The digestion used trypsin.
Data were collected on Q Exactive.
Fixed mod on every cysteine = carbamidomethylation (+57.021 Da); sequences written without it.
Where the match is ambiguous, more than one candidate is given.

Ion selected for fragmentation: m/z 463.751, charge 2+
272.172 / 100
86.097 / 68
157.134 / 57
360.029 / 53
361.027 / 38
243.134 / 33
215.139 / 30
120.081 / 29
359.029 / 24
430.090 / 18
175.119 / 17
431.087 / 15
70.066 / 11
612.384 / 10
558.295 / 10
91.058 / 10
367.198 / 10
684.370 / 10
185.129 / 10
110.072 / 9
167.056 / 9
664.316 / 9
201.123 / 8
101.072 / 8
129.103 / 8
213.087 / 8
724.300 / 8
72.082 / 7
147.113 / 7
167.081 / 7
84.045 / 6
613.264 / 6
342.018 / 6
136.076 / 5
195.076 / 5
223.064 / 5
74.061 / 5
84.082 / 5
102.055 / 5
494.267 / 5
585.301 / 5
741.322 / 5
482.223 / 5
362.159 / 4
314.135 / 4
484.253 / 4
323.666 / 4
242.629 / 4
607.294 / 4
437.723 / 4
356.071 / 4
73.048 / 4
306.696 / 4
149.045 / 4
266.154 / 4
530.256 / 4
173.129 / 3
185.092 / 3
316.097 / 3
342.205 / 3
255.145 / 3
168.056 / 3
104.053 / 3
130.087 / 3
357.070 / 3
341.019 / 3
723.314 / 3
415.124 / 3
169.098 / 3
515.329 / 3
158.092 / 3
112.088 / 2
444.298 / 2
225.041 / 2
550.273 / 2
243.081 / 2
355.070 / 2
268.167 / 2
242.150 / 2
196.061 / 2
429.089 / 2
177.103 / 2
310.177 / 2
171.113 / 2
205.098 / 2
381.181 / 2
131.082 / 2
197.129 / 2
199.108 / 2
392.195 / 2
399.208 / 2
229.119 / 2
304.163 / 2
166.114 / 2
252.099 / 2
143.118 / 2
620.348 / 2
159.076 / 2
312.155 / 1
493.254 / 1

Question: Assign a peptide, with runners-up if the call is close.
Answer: LEVTPDPR
Assignment confidence: almost certain
Lower-ranked matches: none close

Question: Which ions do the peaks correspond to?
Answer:
272.172,y2
86.097,imm L/I
243.134,b2
215.139,a2
175.119,y1
70.066,imm P
684.370,y6
72.082,imm V
84.045,imm E-H2O
74.061,imm T
102.055,imm E
585.301,y5
314.135,int(TPD)
484.253,y4
242.629,y4²⁺
342.205,b3
255.145,y2-NH3
158.092,y1-NH3
112.088,imm R-NH3

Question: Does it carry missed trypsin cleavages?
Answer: No, none.

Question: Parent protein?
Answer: Thiazole synthase (thiG, Q0RFM2), residues 94 to 101.

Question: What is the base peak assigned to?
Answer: The ion y2 gives the peak at m/z 272.172; it corresponds to the last 2 residues (PR), charge 1+.

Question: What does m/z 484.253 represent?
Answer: The peak at m/z 484.253 is y4: the last 4 residues (PDPR), charge 1+.